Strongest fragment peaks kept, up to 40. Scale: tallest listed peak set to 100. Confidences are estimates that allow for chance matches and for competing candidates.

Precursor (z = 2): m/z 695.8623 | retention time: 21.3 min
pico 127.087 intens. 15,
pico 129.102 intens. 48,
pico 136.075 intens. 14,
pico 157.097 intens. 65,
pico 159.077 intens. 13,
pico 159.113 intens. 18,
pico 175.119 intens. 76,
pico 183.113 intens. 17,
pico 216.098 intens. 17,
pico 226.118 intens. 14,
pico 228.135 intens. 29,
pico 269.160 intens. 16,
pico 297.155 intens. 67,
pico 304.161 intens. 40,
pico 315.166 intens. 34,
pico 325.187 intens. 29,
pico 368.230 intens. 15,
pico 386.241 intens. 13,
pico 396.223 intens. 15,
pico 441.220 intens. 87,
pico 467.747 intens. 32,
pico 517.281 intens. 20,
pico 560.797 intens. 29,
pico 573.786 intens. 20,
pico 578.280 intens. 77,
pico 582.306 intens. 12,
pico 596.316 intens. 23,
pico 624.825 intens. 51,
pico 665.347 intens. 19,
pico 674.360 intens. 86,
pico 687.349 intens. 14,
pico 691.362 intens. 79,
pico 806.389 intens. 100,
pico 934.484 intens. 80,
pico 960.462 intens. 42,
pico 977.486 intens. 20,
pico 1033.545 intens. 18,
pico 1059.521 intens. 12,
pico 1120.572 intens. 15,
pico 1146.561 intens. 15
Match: not identified
Observed mass: 1389.710 Da

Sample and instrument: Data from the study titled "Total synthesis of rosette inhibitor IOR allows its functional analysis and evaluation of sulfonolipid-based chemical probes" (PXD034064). Proteins were digested with trypsin.